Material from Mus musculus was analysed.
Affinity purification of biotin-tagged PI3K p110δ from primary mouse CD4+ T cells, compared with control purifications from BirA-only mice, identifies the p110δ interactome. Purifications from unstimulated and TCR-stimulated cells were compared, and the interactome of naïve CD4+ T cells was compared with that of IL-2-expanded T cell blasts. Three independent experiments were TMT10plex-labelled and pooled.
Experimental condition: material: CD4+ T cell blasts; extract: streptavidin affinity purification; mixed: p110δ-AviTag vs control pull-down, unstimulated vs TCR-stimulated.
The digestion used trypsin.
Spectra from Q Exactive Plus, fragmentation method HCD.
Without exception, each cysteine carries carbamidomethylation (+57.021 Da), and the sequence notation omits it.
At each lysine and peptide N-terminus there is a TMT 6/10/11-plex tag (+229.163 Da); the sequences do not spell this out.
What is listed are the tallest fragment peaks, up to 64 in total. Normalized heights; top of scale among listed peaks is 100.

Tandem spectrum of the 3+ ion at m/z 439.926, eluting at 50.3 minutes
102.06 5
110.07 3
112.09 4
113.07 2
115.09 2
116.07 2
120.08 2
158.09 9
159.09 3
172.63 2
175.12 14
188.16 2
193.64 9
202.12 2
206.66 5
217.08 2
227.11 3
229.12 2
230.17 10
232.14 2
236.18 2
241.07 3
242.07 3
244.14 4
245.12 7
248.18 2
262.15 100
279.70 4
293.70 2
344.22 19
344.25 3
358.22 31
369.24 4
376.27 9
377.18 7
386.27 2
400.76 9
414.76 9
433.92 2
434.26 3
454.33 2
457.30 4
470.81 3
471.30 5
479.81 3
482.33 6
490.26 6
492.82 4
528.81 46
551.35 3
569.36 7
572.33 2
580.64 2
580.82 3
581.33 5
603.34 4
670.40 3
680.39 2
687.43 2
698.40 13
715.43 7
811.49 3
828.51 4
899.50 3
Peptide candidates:
1. RISEIIDSR (prob. 99%)
Modifications: only the fixed ones
Calculated monoisotopic mass: 1316.7615 Da
Explained intensity: 72%
Bonds covered: 7 of 8
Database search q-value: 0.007
Source protein: Phosphatidylinositol 3-kinase regulatory subunit alpha (Pik3r1, P26450)
Position in protein: 534-542
Species: Mus musculus
Neutral mass: 1316.756 Da
Identified fragments: 102.06 (immonium E), 112.09 (immonium R-NH3), 158.09 (y1-NH3+), 175.12 (y1+), 193.64 (b1++), 217.08 (SE internal), 229.12 (ID internal), 230.17 (intact tag), 244.14 (y2-H2O+), 245.12 (y2-NH3+), 262.15 (y2+), 293.70 (b3++), 358.22 (b4++), 377.18 (y3+), 386.27 (b1+), 414.76 (b5++), 433.92 (prec-H2O+++), 471.30 (b6++), 482.33 (b2-NH3+), 490.26 (y4+), 528.81 (b7++), 569.36 (b3-NH3+), 572.33 (b8++), 603.34 (y5+), 687.43 (a4+), 698.40 (b4-NH3+), 715.43 (b4+), 811.49 (b5-NH3+), 828.51 (b5+)